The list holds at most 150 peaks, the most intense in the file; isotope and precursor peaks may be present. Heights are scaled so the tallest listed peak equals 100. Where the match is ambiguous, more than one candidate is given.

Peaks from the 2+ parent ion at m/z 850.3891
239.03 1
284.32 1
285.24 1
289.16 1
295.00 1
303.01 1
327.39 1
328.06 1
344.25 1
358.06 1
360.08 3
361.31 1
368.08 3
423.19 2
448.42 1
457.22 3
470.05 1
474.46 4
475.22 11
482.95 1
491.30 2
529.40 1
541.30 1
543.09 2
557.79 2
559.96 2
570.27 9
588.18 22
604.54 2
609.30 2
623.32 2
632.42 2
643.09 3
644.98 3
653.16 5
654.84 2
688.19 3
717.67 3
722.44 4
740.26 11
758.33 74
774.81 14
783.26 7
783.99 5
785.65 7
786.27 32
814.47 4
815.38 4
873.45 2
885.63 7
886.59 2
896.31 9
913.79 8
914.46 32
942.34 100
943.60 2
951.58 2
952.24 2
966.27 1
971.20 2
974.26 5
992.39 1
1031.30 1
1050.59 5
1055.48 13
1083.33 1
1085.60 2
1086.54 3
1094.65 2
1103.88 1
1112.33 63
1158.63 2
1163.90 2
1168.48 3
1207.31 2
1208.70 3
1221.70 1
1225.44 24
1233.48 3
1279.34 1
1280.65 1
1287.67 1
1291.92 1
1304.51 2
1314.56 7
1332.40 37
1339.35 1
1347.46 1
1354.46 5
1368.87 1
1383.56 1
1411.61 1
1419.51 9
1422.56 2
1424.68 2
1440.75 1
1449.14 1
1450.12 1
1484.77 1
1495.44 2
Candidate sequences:
* DTEELGIGVGDFVSFD (very strong, 99%)
Calculated monoisotopic mass: 1698.7625 Da
Explained intensity: 73%
Backbone bonds with an ion: 11 of 15
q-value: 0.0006
Protein match: Putative aminopeptidase YhfE (yhfE, O07603)
Protein positions: 153-168
Cleavage: one end was not made by the enzyme
Residues whose order the peaks leave open: D1-E3, G10-D11, F15-D16
Peak assignments:
368.08,y(3)
457.22,b(4)-H2O
475.22,b(4)
570.27,b(5)-H2O
588.18,b(5)
740.26,b(7)-H2O
758.33,b(7)
786.27,y(7)
815.38,b(8)
896.31,b(9)-H2O
914.46,b(9)
942.34,y(9)
1055.48,y(10)
1086.54,b(11)
1112.33,y(11)
1225.44,y(12)
1233.48,b(12)
1314.56,b(13)-H2O
1332.40,b(13)
1354.46,y(13)
1419.51,b(14)

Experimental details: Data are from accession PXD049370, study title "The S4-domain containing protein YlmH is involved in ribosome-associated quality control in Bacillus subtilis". The sample analysed here came from Bacillus subtilis subsp. subtilis str. 168. Experimental condition: strain: 168; material: cells; medium: LB; extract: anti-FLAG affinity pull-down, in-gel tryptic digest. For digestion, trypsin was used. Measured on Q Exactive Plus. MS2 resolution: low (0.5 m/z tolerance).